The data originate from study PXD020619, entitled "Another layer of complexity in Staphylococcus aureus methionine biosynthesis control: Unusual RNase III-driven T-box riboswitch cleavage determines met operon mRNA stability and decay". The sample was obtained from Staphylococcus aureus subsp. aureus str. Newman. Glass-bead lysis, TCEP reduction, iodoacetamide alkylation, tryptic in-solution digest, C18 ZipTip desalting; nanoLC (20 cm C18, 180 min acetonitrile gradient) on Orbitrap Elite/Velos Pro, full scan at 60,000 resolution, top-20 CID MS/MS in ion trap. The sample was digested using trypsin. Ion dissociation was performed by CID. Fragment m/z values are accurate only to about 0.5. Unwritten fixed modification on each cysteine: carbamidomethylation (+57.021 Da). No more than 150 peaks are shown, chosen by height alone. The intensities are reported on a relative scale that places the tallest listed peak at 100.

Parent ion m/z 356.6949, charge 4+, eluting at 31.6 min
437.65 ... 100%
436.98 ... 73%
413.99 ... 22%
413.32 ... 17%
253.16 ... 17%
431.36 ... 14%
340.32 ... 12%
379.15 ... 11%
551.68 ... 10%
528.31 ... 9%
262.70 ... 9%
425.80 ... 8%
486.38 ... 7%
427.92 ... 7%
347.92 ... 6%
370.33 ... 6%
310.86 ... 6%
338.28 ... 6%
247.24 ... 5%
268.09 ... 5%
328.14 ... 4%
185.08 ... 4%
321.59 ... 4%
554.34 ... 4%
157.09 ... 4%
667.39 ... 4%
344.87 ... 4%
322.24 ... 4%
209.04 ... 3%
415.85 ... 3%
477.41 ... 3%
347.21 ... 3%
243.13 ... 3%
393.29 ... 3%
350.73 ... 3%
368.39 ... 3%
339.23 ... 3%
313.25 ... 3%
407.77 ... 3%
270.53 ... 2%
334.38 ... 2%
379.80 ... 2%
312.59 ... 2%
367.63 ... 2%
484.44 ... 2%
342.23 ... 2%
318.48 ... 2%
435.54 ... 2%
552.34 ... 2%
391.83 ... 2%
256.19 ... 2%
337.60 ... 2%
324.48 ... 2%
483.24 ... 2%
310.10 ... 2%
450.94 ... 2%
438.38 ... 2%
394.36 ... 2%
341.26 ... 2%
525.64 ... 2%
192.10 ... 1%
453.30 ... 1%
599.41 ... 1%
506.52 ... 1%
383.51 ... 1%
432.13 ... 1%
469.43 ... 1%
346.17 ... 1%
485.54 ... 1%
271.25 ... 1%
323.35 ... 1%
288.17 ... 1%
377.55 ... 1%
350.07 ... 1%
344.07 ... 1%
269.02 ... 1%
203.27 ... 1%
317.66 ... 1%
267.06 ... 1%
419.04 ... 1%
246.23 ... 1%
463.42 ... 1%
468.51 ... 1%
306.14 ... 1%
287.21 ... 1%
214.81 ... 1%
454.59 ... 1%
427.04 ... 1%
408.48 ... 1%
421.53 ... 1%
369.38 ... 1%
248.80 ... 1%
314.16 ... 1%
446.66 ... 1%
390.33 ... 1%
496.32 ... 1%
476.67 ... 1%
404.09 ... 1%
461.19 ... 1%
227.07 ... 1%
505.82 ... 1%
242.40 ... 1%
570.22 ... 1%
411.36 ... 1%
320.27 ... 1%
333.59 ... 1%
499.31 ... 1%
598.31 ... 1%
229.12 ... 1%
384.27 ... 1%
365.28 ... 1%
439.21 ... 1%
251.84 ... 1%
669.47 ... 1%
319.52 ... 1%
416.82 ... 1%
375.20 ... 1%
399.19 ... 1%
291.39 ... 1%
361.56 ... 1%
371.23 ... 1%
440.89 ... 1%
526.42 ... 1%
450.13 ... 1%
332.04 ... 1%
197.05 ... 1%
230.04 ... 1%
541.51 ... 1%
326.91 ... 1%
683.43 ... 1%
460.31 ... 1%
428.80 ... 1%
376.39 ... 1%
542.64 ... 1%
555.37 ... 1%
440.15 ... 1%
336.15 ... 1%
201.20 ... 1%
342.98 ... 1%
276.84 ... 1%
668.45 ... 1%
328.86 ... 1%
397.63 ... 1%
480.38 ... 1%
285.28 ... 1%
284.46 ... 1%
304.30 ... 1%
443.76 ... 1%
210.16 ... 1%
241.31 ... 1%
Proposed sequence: LAHMVDDK[Label:13C(6)15N(2)]LHAR[Label:13C(6)15N(4)]
Certainty: high, 99%
Modifications: a heavy SILAC label on K8 and a heavy SILAC label on R12
Elemental formula: C48[13C]12H100N14[15N]6O17S
Calculated mass: 1422.7521 Da
Precursor error: -1.1 ppm
Bonds covered: 6 of 11
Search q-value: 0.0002
From protein: DNA-directed RNA polymerase subunit beta (rpoB, A6QEJ4)
Residues: 1040-1051
Measured neutral mass: 1422.750 Da
What each peak is: 157.09 a2, 253.16 y6+++, 322.24 b3, 379.15 y6++, 393.29 y3, 413.99 y10+++ or b11+++, 436.98 y7++, 437.65 y11+++, 486.38 y8++, 551.68 y9++, 667.39 b6, 668.45 b6 isotope